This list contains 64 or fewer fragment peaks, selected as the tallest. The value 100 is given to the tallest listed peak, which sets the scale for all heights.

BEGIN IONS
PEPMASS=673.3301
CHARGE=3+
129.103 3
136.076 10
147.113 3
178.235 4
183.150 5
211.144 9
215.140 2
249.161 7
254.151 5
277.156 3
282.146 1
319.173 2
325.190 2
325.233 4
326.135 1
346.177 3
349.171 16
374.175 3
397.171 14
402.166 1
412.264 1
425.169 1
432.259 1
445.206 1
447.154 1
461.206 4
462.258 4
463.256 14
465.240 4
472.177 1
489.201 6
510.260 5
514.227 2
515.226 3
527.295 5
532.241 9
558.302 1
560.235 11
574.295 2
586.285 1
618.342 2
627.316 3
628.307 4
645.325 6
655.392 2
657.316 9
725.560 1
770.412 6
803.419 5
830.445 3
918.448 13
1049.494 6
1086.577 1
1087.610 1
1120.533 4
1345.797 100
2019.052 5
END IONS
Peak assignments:
- 319.173: y3 +GSR
- 432.259: y4 +L
- 618.342: y5 +W
- 803.419: y7 +GQ
- 918.448: y8 +N[+0.9840]
- 1049.494: y9 +M
- 1120.533: y10 +A
- 586.285: b6
- 657.316: b7 +A
- 770.412: b8 +I
Rank 1: KADAEAAIQAMN[+0.9840]GQWLGSR
Assignment confidence: fairly high
Modifications: deamidation on N12; Formula: C85H136N26O29S; Calculated mass: 2016.9687 Da; Error: -0.1 ppm; Explained intensity: 14%; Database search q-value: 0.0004

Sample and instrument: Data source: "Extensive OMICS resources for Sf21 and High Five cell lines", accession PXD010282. Species listed for the study: Spodoptera frugiperda and Trichoplusia ni. Conditions of this sample: strain: High Five; material: cells; extract: tryptic peptides, high pH reversed-phase prefractionated; method: MaxQuant Andromeda peak list, HCD FTMS. Digested with trypsin. Fragments with a clear isotope pattern were recalculated as singly charged ions.